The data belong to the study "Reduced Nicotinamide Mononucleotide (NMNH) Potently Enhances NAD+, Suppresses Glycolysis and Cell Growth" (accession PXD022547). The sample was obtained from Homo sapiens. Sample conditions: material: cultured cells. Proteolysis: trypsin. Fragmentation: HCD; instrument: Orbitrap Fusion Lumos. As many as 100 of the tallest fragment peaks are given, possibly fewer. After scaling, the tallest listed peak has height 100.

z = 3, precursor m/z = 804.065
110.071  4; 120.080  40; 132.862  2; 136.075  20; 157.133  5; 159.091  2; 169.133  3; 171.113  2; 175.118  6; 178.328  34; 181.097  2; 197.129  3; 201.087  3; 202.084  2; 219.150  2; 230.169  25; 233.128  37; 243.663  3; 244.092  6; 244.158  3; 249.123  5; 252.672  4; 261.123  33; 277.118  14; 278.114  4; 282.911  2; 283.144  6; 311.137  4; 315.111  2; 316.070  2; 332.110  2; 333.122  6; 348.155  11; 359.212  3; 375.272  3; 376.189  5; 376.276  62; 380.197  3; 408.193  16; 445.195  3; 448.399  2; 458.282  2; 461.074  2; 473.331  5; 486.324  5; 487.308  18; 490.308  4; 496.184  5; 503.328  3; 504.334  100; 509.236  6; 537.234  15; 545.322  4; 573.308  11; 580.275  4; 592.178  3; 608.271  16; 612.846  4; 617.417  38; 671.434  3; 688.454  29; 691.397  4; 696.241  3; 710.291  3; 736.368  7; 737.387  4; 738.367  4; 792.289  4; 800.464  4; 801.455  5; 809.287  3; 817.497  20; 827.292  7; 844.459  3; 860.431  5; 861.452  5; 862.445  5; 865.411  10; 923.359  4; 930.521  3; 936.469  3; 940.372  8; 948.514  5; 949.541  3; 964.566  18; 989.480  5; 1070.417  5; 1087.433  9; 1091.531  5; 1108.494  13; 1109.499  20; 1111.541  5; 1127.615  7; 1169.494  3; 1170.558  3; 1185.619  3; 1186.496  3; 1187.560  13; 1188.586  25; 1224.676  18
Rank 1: MSNYDTDLFVPYFEAIQK[TMT6plex] - confident
Modified residues: a TMT 6/10/11-plex tag on K18
Chemical formula: C109[13C]4H165N22[15N]O33S
Monoisotopic mass: 2409.1765 Da
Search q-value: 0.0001
Protein: Alanine--tRNA ligase, cytoplasmic (AARS1, P49588)
Stretches of unproven order: M1-N3, D5-D7
Fragment ions: 120.080 = F immonium, 136.075 = Y immonium, 169.133 = internal-VP-CO, 197.129 = internal-VP, 201.087 = internal-EA, 202.084 = internal-SN, 230.169 = tag ion, 233.128 = internal-PY-CO, 244.158 = y2-NH3^2, 249.123 = internal-FE-CO, 252.672 = y2^2, 261.123 = internal-PY, 277.118 = internal-FE, 278.114 = internal-NY, 283.144 = internal-YF-CO, 311.137 = internal-YF, 315.111 = b3-H2O, 332.110 = internal-DTD, 333.122 = b3, 348.155 = internal-FEA, 376.189 = internal-DLF, 376.276 = y1, 408.193 = internal-PYF, 445.195 = internal-DTDL, 486.324 = y2-H2O, 487.308 = y2-NH3, 496.184 = b4, 504.334 = y2, 537.234 = internal-PYFE, 608.271 = internal-PYFEA, 612.846 = y8^2, 617.417 = y3, 671.434 = y4-NH3, 688.454 = y4, 800.464 = y5-NH3, 809.287 = b7-H2O, 817.497 = y5, 827.292 = b7, 940.372 = b8, 964.566 = y6, 1070.417 = b9-NH3, 1087.433 = b9, 1127.615 = y7, 1169.494 = b10-NH3, 1186.496 = b10, 1224.676 = y8